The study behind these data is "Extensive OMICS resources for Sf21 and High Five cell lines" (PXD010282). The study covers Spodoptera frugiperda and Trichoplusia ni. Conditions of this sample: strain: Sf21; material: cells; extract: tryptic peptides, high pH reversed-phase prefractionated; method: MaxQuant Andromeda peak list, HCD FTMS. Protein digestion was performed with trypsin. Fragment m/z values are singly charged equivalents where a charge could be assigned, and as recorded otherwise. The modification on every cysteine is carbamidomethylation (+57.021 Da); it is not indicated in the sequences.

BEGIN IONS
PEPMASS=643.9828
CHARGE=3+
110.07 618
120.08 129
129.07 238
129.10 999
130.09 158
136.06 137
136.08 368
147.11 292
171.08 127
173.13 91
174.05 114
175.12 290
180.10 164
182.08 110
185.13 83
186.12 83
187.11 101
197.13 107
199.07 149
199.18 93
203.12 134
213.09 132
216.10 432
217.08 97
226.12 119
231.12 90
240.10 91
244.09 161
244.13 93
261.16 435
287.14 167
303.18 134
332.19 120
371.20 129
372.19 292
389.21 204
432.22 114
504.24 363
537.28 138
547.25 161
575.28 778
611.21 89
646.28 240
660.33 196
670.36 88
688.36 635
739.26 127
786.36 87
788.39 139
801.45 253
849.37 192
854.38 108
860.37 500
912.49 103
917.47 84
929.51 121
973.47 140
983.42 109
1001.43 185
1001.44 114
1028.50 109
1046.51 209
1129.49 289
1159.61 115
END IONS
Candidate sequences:
1. TNALHTM[Oxidation]SEQLLADQNK - 99%
Calculated monoisotopic mass: 1928.9262 Da
Precursor mass error: +0.2 ppm
Backbone bonds with an ion: 11 of 16
Peaks accounted for: 147.11 [y1] | 261.16 [y2] | 389.21 [y3] | 504.24 [y4] | 575.28 [y5] | 688.36 [y6] | 801.45 [y7] | 929.51 [y8] | 216.10 [b2] | 287.14 [b3] | 537.28 [b5] | 1001.43 [b9] | 1129.49 [b10] | 129.10 [y1-H2O] | 130.09 [y1-NH3] | 244.13 [y2-NH3] | 371.20 [y3-H2O] | 372.19 [y3-NH3] | 670.36 [y6-H2O] | 912.49 [y8-NH3] | 199.07 [b2-NH3] | 854.38 [b8-H2O] | 983.42 [b9-H2O] | 185.13 [int. AL] | 217.08 [int. SE] | 244.09 [int. DQ] | 110.07 [immonium H]